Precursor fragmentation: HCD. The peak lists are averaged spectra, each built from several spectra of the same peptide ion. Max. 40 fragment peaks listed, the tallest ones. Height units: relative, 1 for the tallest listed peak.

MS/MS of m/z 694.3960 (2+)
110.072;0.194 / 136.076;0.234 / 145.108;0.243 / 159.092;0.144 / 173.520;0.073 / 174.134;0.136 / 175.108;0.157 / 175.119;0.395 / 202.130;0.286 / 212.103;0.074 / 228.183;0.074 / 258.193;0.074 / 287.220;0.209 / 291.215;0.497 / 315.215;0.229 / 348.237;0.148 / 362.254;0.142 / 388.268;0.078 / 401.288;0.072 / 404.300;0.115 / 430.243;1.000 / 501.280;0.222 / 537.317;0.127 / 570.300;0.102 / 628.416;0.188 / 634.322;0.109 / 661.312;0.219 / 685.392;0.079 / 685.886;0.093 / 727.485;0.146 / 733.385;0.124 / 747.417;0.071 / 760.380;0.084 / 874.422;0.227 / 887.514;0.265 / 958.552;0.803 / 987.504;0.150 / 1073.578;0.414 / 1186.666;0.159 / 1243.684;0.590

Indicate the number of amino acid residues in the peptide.
The peptide has 11 residues.

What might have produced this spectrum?
(itraq4)-GIDAC(cam)VNLLLR
Estimated confidence: 99%

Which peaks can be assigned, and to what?
145.108: intact tag
174.134: a1
175.119: y1
202.130: b1
287.220: a2
315.215: b2
401.288: y3
430.243: b3
501.280: b4
628.416: y5
661.312: b5
685.392: precursor-H2O²⁺
685.886: precursor-NH3²⁺
727.485: y6
760.380: b6
874.422: b7
887.514: y7
958.552: y8
987.504: b8
1073.578: y9
1186.666: y10